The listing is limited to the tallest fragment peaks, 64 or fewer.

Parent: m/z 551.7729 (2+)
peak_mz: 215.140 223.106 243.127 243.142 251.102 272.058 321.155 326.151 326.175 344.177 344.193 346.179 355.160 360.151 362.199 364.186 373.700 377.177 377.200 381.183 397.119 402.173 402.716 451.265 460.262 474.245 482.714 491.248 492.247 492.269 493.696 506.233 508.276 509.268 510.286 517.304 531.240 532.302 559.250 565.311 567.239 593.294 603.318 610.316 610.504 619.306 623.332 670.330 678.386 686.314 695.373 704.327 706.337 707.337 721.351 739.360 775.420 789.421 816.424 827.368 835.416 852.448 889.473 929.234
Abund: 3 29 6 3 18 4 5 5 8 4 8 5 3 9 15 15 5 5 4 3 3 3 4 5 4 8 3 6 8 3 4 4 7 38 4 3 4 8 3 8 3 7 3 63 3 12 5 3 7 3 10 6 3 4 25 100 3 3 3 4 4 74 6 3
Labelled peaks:
ion	m/z
y3 +QSK	362.199
y4 +F	509.268
y5 +T	610.316
y6 +E	739.360
y7 +L	852.448
b2 +SY	251.102
b3 +L	364.186
y3-H2O	344.193
y4-NH3	492.247
y5-NH3	593.294
y6-H2O	721.351
y7-NH3	835.416
b3-H2O	346.179
a2	223.106
int LETF	491.248
Best match: SYLETFQSK
Conf.: 0.99
Chemical formula: C50H75N11O17
Error: -2.7 ppm
Matched intensity: 65%
Cleavages seen: 5 of 8
From protein: Probable Rho-GTPase-activating protein 7 (rga7, O94466)
Location: 86-94
Taxon: Schizosaccharomyces pombe
Order taken from the database: S1-Y2, Q7-K9

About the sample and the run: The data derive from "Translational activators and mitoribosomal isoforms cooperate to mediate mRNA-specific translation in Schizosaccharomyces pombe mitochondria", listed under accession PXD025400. The sample was taken from Schizosaccharomyces pombe 927. The enzyme used for digestion was trypsin. These spectra were measured on timsTOF Pro.